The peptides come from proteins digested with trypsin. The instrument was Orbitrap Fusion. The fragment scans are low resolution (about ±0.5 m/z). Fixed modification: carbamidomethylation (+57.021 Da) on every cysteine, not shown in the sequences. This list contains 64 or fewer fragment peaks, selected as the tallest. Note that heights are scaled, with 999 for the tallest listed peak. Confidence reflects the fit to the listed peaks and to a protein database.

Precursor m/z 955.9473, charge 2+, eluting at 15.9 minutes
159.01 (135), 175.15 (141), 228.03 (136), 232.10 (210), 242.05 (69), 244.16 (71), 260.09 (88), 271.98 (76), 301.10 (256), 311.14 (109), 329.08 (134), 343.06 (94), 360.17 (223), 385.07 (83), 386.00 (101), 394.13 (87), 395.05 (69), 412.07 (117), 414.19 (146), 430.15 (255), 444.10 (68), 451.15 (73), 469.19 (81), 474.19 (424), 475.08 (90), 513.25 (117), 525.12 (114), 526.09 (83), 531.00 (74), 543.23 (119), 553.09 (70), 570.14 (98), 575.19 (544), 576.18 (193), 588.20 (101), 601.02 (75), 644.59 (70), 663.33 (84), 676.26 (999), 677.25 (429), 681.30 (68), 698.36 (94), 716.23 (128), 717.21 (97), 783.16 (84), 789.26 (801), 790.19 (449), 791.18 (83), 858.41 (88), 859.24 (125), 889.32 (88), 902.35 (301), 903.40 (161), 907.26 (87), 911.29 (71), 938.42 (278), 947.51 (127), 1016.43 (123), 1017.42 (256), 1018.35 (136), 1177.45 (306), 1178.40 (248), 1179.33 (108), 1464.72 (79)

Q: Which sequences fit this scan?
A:
1. ASSTTGTQCDILTTNQGR (very high, 99%)

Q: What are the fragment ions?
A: 159.01 b2 | 175.15 y1 | 228.03 b3-H2O | 232.10 y2 | 329.08 b4-H2O | 343.06 y3-NH3 | 360.17 y3 | 430.15 b5-H2O | 474.19 y4 | 475.08 y4 13C | 575.19 y5 | 576.18 y5 13C | 588.20 b7-H2O | 676.26 y6 | 677.25 y6 13C | 716.23 b8-H2O | 789.26 y7 | 790.19 y7 13C | 902.35 y8 | 903.40 y8 13C | 911.29 y17-H2O²⁺ | 1017.42 y9 | 1018.35 y9 13C | 1177.45 y10 | 1178.40 y10 13C

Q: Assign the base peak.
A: The ion at m/z 676.26 is y6, corresponding to the last 6 residues (TTNQGR), charge 1+.

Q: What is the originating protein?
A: Anastral spindle 2, isoform B (ana2, A0A0B4LFU9, Drosophila melanogaster), residues 236 to 253.

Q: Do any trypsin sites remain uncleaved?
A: No, none.

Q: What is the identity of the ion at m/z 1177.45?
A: The peak at m/z 1177.45 comes from y10, that is, the last 10 residues (CDILTTNQGR), charge 1+.